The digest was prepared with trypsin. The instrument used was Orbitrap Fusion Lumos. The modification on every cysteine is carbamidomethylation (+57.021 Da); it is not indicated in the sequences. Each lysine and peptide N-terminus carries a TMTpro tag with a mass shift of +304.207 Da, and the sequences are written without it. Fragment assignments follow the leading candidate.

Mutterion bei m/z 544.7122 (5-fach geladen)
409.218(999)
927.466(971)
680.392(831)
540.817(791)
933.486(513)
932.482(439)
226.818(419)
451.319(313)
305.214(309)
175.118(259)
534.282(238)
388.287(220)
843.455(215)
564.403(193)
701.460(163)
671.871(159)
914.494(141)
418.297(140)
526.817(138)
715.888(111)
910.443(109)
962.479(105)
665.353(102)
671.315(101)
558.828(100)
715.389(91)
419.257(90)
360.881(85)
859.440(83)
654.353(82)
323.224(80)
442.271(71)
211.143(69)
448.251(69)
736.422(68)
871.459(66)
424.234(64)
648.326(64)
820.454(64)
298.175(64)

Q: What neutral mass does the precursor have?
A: Result 2718.525 Da; calc: (m/z − 1.00728) × 5.

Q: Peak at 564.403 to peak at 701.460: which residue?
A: The gap equals 137.057 and corresponds to histidine (H), which has a residue mass of 137.059.

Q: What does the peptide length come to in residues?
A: It contains 15 residues.

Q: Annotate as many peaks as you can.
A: b7-H2O++ 680.392, b4++ 540.817, y1 451.319, intact tag 305.214, b2 534.282, y2 564.403, y3 701.460, y8++ 671.871, y9++ isotope 715.888, y6++ 558.828, y9++ 715.389, b1 419.257, y8+++ 448.251, b3 648.326, y11++ 820.454, internal-PLS 298.175

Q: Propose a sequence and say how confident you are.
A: {"NDNKPLSPETWQHLK": "99%"}

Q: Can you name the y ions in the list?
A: y1, y2, y3, y6, y8, y9 and y11.